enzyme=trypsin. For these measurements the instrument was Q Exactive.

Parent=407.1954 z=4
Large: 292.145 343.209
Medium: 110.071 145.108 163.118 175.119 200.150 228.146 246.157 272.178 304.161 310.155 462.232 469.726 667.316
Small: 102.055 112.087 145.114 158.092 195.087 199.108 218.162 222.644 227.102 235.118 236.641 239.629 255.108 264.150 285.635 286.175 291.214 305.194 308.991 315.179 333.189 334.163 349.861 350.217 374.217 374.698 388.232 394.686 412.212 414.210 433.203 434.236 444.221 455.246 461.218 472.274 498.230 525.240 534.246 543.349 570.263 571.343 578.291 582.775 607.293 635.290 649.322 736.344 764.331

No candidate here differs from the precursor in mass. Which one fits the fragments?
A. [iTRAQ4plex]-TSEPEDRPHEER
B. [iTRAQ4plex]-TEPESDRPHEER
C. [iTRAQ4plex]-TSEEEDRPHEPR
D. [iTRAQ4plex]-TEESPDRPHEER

The answer is A, [iTRAQ4plex]-TSEPEDRPHEER. Count the b and y ions that match: 14 for A, 10 for B, 5 for C and 10 for D.

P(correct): 99%
Fragment annotation:
| m/z | ion |
|---|---|
| 175.12 | y1 |
| 304.16 | y2 |
| 667.32 | y5 |
| 110.07 | immonium H |
| 145.11 | intact tag |
| 469.73 | y7^2 |
| 462.23 | b3 |
| 246.16 | b1 |
| 433.20 | y3 |
| 102.06 | immonium E |
| 534.25 | y8^2 |
| 412.21 | y6^2 |
| 333.19 | b2 |
| 158.09 | y1-NH3 |
| 218.16 | a1 |
| 525.24 | y8-H2O^2 |
| 334.16 | y5^2 |
| 570.26 | y4 |
| 434.24 | a3 |
| 315.18 | b2-H2O |
| 582.78 | y9^2 |
| 112.09 | immonium R-NH3 |
| 498.23 | int PEDR |
| 285.64 | y4^2 |
| 305.19 | a2 |
| 444.22 | b3-H2O |